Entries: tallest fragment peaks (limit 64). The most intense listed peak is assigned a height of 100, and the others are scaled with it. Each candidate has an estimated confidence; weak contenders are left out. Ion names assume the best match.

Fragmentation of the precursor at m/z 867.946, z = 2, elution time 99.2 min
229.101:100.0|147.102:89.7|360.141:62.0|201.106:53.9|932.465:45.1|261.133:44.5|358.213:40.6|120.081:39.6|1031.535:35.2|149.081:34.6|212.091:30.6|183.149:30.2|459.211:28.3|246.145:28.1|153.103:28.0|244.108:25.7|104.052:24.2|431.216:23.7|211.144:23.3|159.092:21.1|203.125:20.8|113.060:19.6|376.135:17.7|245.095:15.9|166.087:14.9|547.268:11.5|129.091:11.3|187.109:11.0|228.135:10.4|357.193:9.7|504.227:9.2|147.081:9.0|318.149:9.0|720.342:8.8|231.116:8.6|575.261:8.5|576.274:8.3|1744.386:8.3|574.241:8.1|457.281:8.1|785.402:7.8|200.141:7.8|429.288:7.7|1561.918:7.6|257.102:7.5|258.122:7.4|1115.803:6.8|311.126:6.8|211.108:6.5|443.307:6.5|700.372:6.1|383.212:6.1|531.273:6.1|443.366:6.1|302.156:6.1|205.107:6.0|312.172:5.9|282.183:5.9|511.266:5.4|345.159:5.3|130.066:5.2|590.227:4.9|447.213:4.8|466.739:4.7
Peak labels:
ion	m/z
y2	246.145
b2	244.108
b3	357.193
b4	504.227
b5	575.261
b7	785.402
b8	932.465
b9	1031.535
y2-18	228.135
b5-64	511.266
a5	547.268
int(API)	282.183
int(GIM[+15.9949])	318.149
int(MVN)	345.159
int(PIF)	358.213
int(PMM)	360.141
int(PIFV)	457.281
int(VPMM)	459.211
imm(M)	104.052
imm(F)	120.081
imm(W)	159.092
Call: WGIM[+15.9949]APIFVPMMVNL - 0.99
Mods: oxidation on M4
Calculated monoisotopic mass: 1733.8707 Da
Matched intensity: 37%
Cleavages seen: 8 of 14
From protein: AbgT transporter (HMPREF9195_01806, A0AA87NP02)
Protein positions: 418-432
Cleavage: one end was not made by the enzyme

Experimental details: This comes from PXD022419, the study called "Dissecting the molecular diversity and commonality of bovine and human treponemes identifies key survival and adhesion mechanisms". Digestion was done with trypsin. The spectra were recorded on Q Exactive.